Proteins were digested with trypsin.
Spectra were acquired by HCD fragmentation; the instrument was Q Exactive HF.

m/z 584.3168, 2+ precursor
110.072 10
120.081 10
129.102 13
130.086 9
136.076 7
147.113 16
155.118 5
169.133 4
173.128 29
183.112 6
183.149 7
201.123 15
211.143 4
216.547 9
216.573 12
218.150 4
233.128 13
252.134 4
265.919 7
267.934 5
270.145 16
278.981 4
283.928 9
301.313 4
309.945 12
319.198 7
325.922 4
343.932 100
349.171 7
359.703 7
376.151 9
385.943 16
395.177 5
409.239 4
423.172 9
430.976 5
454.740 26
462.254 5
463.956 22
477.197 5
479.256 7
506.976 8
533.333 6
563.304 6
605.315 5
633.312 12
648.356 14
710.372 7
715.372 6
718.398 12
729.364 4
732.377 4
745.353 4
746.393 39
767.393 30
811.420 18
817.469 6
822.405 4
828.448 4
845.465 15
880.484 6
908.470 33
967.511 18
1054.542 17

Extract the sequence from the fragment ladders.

Precursor neutral mass is 1166.619 Da (m/z 584.3168, charge state 2+).

The y ions, taken from the C-terminus, build up from water plus a proton (19.018):
y1 147.113: +128.095 = K
y3 349.171: +202.058 = a gap, perhaps A + M, or C + V, or D + S
y4 462.254: +113.083 = L/I
y5 563.304: +101.050 = T
y6 710.372: +147.068 = F
y7 767.393: +57.021 = G
y8 880.484: +113.091 = L/I
y9 967.511: +87.027 = S
y10 1054.542: +87.031 = S
From: last y ion; to: whole peptide (MH+); difference: 113.08 = L/I

That gives LSSLGFTL{202.058}K; these steps do not settle the rest. L = Leu or Ile.

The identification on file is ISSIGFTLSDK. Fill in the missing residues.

202.058: SD, 202.059 by calculation
Total: 1166.618 Da calculated, 1166.619 Da from the precursor.

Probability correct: 99%
Annotation: 767.393 is y7, 173.128 is a2, 967.511 is y9, 1054.542 is y10, 147.113 is y1, 270.145 is b3-18, 201.123 is b2, 129.102 is y1-18, 120.081 is F immonium, 130.086 is y1-17, 349.171 is y3, 710.372 is y6, 183.112 is b2-18, 563.304 is y5, 880.484 is y8, 462.254 is y4